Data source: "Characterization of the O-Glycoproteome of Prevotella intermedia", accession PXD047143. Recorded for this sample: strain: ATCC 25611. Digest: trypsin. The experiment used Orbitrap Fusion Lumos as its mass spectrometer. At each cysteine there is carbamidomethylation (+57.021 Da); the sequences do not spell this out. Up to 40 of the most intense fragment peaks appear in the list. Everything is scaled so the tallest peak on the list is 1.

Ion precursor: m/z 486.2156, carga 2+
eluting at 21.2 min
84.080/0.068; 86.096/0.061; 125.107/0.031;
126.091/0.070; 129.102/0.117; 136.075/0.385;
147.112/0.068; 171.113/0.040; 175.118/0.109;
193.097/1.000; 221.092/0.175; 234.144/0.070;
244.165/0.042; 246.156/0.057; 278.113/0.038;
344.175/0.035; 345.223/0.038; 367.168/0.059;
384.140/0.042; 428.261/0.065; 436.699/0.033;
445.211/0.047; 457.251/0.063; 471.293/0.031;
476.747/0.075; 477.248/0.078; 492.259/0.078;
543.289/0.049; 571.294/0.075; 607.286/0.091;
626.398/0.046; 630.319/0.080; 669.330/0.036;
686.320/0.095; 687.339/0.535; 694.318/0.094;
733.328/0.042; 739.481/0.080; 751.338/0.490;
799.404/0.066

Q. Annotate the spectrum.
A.
mz,ion
175.12,y1
246.16,y2
345.22,y3
492.26,y4
607.29,y5
694.32,y6
751.34,y7
221.09,b2
278.11,b3
428.26,y4-CH4SO
543.29,y5-CH4SO
630.32,y6-CH4SO
687.34,y7-CH4SO
733.33,y7-H2O
367.17,y7-H2O^2+
193.10,a2
171.11,int VA
136.08,imm(Y)

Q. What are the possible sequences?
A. GYGSDM(ox)VAR
ID confidence: 99%